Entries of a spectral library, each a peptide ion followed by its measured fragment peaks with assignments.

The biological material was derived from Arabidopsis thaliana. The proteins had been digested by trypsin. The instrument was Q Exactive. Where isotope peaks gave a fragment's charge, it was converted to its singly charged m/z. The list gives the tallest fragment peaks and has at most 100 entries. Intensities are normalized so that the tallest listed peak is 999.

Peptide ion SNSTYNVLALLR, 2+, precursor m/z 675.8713
120.080	112	?
121.388	55	?
125.157	73	?
132.364	59	?
136.076	137	imm. Y
137.352	67	?
143.064	71	?
159.939	67	?
175.118	127	y1
201.391	82	?
202.082	162	b2
207.112	999	?
211.144	106	?
215.137	122	?
215.525	79	?
231.949	86	?
232.662	81	?
235.107	306	?
249.159	254	?
270.946	84	?
277.154	249	?
314.170	191	?
358.207	197	?
411.817	166	?
422.622	106	?
444.716	156	?
456.160	539	?
472.323	135	y4
558.305	117	?
585.408	340	y5
642.053	112	?
682.062	115	?
684.474	311	y6
731.330	218	?
747.853	105	?
798.519	578	y7
860.184	119	?
960.475	273	?
961.481	447	?
961.583	670	y8
1127.716	132	?
1149.659	181	y10
Probability correct: 99%

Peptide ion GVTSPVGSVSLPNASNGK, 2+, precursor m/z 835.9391
129.101	58	a2
157.096	64	b2
169.132	79	internal PV-CO
171.075	67	?
197.127	58	internal PV
204.133	33	y2
240.133	65	b3-H2O
254.148	36	internal PVG
256.127	13	?
258.143	54	b3
268.128	10	?
283.138	23	internal PNA
284.158	11	internal SPV
301.147	16	y3-NH3
309.153	12	?
318.175	34	y3
323.169	45	?
327.164	163	b4-H2O
341.179	34	internal SPVG
345.175	10	b4
370.170	13	internal PNAS
405.207	52	y4
412.252	15	?
422.237	46	?
424.216	45	b5-H2O
430.263	38	?
440.248	43	internal PVGSV
442.227	16	b5
464.572	19	?
476.243	41	y5
493.237	23	?
509.268	29	?
513.299	29	a6
523.283	31	b6-H2O
527.278	34	internal PVGSVS
541.292	12	b6
610.317	13	?
654.844	53	y14-H2O(2+)
669.323	11	y7-H2O
670.309	97	y7-NH3
687.337	888	y7
766.400	12	b9-H2O
772.425	21	?
784.415	15	b9
789.390	19	?
800.419	117	y8
887.453	451	y9
966.516	10	b11-H2O
986.520	170	y10
1073.554	162	y11
1113.553	21	y12-NH3
1130.571	527	y12
1229.645	69	y13
1309.669	19	y14-NH3
1326.689	999	y14
1413.723	197	y15
1669.522	10	?
Probability correct: 99%

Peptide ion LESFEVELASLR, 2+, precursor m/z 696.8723
120.080	97	imm. F
126.837	10	?
129.102	20	?
143.498	13	?
144.764	10	?
175.118	46	y1
185.164	14	?
192.997	11	?
197.127	17	?
197.747	11	?
198.593	11	?
201.123	37	internal SL
204.037	11	?
207.112	166	internal SF-CO
211.417	12	?
215.138	434	a2
235.106	49	internal SF
243.133	374	b2
247.110	143	?
253.287	13	?
264.708	13	?
277.117	28	internal FE
312.153	36	b3-H2O
330.164	143	b3
342.587	15	?
346.137	38	internal ESF-H2O
364.148	98	internal ESF
375.233	123	y3
416.903	16	?
431.230	25	?
446.270	128	y4
458.857	19	?
507.941	17	?
528.246	147	?
559.352	212	y5
608.474	18	?
659.675	17	?
688.394	576	y6
782.510	17	?
787.463	389	y7
795.136	17	?
865.510	31	?
898.491	40	y8-H2O
916.505	476	y8
1063.571	246	y9
1150.606	999	y10
1280.654	41	?
Probability correct: 99%

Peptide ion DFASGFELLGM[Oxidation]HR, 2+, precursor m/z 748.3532
120.080	638	imm. F
124.120	41	?
125.280	53	?
126.624	43	?
129.102	115	?
129.136	67	?
130.086	78	?
130.564	43	?
132.735	44	?
136.075	273	?
153.547	48	?
155.472	66	?
157.912	57	?
159.248	51	?
166.099	54	?
169.133	58	?
175.118	113	y1
183.148	82	?
187.143	128	?
191.266	55	?
197.127	75	?
218.148	69	?
227.102	71	?
235.106	895	a2
263.101	999	b2
263.432	60	?
264.740	73	?
267.147	62	?
277.665	67	?
303.386	72	?
306.106	77	?
322.878	64	?
334.137	436	b3
344.003	79	?
364.506	88	?
370.000	68	?
387.673	69	?
389.818	77	?
424.977	75	?
430.183	84	?
452.234	75	y4-CH4SO
459.096	82	?
459.128	176	?
478.190	100	b5
492.781	79	?
516.232	617	y4
543.502	83	?
577.954	85	?
617.304	153	y11(2+)
629.316	285	y5
651.978	85	?
655.408	127	?
688.322	417	?
742.398	406	y6
778.095	84	?
779.365	98	?
807.445	433	y7-CH4SO
871.441	320	y7
954.505	156	y8-CH4SO
978.557	86	?
1011.528	197	y9-CH4SO
1075.528	473	y9
1081.657	101	?
1098.560	238	y10-CH4SO
1151.674	323	?
1162.564	697	y10
1167.318	95	?
1232.085	99	?
1233.600	187	y11
1495.702	391	prec
Probability correct: 99%